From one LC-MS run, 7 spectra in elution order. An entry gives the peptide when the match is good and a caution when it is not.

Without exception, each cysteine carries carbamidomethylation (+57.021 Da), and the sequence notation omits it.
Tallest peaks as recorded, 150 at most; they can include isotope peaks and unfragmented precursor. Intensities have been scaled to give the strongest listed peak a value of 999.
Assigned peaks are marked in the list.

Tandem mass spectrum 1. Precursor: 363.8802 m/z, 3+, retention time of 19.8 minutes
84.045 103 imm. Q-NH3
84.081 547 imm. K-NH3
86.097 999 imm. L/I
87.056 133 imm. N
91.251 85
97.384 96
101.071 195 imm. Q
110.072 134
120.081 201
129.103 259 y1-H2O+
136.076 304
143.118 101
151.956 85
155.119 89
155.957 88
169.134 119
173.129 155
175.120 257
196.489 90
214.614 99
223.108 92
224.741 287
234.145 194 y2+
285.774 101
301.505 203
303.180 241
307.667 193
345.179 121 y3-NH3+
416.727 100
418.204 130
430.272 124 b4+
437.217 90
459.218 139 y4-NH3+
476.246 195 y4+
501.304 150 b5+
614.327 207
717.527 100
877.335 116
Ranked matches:
#1 KITSALNQSK: 90%
Intensity explained: 46%
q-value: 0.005
Stretches of unproven order: K1-S4, N7-Q8, S9-K10

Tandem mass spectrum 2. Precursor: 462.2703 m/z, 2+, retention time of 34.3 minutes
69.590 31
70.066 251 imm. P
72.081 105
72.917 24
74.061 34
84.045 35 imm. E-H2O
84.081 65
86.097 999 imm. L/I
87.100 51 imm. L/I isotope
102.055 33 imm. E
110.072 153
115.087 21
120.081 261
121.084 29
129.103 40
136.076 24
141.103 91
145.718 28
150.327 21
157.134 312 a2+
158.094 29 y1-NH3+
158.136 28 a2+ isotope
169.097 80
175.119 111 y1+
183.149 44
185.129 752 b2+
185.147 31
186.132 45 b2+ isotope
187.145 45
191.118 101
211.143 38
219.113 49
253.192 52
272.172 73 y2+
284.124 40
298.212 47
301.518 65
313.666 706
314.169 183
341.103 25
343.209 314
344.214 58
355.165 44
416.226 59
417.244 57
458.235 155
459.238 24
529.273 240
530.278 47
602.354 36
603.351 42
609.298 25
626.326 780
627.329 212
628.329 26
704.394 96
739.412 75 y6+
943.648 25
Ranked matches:
#1 LAEQLPPR: 75%

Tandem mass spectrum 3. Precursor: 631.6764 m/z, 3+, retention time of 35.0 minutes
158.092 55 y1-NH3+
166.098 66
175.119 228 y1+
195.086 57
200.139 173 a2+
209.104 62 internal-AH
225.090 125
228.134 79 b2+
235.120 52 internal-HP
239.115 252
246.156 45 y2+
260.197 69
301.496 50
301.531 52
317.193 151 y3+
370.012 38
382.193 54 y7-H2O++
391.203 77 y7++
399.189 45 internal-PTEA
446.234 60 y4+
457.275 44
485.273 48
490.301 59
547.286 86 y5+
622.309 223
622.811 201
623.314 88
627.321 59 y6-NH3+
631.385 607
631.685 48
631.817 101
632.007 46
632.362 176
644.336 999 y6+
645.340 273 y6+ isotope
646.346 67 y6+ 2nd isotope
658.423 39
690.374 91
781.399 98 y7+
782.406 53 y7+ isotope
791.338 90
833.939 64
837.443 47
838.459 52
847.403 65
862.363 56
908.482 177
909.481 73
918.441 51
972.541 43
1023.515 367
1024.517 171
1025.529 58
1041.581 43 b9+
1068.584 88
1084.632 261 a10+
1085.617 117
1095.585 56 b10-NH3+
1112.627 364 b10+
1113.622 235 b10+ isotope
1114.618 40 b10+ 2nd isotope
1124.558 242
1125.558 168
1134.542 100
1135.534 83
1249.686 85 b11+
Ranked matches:
#1 NLNVRPVFTAHPTEAAR: 99%
Intensity explained: 45%
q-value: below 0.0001
Stretches of unproven order: N1-L2, N3-T9

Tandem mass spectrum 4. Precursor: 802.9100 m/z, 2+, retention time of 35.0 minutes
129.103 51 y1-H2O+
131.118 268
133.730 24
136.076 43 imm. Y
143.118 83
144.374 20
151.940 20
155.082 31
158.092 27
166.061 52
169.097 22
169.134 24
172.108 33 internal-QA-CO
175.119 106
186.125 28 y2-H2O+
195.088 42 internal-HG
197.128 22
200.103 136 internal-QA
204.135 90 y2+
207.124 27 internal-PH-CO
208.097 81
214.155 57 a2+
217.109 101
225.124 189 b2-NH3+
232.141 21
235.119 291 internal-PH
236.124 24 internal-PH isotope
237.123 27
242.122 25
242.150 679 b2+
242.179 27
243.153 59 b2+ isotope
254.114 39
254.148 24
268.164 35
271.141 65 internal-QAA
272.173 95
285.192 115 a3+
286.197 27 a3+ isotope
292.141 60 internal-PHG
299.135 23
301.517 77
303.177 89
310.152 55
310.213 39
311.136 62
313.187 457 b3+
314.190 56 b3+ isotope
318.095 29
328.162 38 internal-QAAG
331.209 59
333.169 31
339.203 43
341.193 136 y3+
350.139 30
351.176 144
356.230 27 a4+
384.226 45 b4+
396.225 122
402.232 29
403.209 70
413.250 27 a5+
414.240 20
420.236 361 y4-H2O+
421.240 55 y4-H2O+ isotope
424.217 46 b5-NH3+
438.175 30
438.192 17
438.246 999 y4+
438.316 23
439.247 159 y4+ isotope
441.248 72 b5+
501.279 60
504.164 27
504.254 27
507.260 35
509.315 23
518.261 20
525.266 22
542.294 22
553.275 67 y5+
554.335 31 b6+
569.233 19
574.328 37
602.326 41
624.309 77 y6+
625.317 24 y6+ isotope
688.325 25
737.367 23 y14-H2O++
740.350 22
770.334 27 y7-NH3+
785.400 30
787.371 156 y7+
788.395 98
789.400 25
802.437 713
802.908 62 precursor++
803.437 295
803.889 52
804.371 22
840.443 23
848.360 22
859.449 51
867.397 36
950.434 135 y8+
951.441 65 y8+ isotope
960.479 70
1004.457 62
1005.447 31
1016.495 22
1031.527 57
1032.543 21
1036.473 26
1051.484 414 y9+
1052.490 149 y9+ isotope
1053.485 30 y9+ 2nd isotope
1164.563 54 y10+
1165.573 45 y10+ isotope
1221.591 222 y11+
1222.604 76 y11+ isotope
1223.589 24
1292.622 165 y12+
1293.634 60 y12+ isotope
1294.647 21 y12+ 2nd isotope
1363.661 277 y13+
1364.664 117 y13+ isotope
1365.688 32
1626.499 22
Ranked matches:
#1 IQAAGITYYADPHGK: 99%
Intensity explained: 61%
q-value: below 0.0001
Stretches of unproven order: I1-Q2, G14-K15

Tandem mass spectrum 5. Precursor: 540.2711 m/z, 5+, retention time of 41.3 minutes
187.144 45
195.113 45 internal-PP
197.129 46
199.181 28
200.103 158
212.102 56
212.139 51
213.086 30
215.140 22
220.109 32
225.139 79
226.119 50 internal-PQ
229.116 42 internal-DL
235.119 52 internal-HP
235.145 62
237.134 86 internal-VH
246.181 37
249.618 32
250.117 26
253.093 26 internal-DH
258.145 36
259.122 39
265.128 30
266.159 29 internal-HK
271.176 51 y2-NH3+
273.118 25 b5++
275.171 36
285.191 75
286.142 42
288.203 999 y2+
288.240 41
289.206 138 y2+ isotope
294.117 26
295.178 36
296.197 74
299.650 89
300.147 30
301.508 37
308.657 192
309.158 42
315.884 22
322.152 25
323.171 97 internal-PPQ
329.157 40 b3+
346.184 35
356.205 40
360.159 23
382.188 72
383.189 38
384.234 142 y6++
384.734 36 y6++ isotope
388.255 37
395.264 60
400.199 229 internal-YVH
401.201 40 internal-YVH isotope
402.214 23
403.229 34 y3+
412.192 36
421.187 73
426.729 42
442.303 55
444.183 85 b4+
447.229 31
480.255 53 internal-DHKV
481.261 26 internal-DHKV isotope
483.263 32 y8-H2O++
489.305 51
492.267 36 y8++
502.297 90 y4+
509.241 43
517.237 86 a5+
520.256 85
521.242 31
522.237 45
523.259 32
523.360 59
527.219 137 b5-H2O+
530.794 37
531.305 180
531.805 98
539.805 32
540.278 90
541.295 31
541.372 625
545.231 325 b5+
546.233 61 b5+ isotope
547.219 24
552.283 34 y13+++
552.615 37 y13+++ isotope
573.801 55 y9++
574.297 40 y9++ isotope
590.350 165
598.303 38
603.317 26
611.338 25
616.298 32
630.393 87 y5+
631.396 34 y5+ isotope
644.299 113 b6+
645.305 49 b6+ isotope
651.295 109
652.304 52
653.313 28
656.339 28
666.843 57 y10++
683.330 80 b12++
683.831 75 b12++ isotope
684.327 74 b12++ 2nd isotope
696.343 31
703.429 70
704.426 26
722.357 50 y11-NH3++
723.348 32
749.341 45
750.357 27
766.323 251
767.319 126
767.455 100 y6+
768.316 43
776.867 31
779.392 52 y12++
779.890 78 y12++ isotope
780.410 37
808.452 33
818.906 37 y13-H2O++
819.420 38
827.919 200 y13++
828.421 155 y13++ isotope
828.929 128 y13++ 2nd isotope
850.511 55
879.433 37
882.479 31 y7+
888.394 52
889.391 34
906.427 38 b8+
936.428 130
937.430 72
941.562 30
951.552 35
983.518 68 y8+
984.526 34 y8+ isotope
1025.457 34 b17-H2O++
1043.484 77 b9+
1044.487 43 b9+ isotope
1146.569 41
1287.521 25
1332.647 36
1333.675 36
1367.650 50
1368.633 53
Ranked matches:
#1 DGRDTVYVHPPQWYTDHKVDLR: 99%
Intensity explained: 47%
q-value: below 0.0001
Stretches of unproven order: D1-R3, Y7-V8, P11-Q12, L21-R22
Further peaks fit a co-eluting peptide: QTFLTTLQK, 2+, precursor 540.31. Ions: y2+ 275.171, y3+ 388.255, y4+ 489.305, y5+ 590.350, y6+ 703.429, y8+ 951.552

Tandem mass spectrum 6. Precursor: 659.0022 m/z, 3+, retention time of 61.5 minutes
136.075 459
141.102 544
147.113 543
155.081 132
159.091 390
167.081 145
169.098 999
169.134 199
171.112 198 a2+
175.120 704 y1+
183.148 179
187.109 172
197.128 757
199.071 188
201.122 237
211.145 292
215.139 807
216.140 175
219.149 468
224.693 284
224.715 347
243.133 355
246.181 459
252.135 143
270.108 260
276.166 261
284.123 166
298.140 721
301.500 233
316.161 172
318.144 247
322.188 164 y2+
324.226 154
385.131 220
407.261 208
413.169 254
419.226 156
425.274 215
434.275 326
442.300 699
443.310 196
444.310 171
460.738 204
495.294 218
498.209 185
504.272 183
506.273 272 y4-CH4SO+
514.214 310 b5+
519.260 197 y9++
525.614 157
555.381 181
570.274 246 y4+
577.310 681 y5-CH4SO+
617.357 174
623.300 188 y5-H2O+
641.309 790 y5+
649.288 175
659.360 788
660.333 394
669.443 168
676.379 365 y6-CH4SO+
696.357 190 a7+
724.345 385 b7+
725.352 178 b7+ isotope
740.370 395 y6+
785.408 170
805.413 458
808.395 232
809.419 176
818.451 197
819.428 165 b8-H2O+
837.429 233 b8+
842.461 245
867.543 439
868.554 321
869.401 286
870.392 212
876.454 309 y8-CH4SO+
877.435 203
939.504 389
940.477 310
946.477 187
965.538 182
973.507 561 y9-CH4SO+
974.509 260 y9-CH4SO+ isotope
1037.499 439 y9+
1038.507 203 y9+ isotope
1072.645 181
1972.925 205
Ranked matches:
#1 TPDAEPLLTPAEVATM(+15.99)FR: 99%
Intensity explained: 27%
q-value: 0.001
Stretches of unproven order: T1-E5, P6-L7, P10-E12, T15-M16

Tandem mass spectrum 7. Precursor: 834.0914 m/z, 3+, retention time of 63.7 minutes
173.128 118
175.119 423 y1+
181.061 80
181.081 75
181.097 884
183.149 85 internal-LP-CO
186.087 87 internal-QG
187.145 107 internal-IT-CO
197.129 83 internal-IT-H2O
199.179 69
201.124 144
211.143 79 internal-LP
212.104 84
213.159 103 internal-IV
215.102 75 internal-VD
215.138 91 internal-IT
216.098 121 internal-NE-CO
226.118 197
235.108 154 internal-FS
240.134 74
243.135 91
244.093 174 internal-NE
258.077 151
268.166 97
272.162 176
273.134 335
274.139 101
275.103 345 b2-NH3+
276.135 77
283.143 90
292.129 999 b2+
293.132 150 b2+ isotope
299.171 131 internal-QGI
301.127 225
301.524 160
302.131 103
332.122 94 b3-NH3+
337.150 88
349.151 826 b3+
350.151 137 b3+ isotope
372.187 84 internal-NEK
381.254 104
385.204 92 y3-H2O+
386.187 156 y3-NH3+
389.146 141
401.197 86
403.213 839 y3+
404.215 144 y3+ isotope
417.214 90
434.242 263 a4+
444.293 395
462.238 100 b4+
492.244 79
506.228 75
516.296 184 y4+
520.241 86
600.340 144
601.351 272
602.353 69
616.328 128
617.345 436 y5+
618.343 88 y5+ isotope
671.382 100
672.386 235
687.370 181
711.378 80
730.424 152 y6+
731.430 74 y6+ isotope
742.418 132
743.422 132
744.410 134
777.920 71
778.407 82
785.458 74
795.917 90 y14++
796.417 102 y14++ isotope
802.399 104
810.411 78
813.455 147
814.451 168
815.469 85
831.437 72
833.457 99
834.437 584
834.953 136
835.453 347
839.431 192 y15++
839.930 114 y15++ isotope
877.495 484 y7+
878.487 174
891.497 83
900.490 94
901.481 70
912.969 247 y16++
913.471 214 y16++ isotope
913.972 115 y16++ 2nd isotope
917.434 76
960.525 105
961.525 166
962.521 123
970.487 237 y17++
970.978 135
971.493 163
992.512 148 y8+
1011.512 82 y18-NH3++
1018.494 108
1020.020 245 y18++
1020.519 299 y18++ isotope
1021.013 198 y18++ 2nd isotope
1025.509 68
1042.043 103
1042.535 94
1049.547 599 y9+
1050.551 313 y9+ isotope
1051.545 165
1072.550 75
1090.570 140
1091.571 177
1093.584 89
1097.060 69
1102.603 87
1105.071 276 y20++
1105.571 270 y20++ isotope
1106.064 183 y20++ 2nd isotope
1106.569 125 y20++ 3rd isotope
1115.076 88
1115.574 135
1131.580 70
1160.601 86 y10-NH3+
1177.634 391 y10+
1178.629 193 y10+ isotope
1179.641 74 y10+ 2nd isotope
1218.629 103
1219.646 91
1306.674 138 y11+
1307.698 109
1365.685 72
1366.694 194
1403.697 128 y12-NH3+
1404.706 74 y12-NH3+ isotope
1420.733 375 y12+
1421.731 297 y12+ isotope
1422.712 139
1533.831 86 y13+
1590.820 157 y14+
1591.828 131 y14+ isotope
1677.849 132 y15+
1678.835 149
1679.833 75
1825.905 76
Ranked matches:
#1 YQGIVDFSGINEKGDFITLPMR: 99%
Intensity explained: 54%
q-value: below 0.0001
Stretches of unproven order: Y1-Q2, P20-M21

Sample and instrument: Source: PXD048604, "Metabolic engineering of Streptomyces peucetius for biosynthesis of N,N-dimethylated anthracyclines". The material is from Streptomyces peucetius subsp. caesius. The proteins had been digested by trypsin. For these measurements the instrument was Q Exactive HF and fragmentation was done by HCD.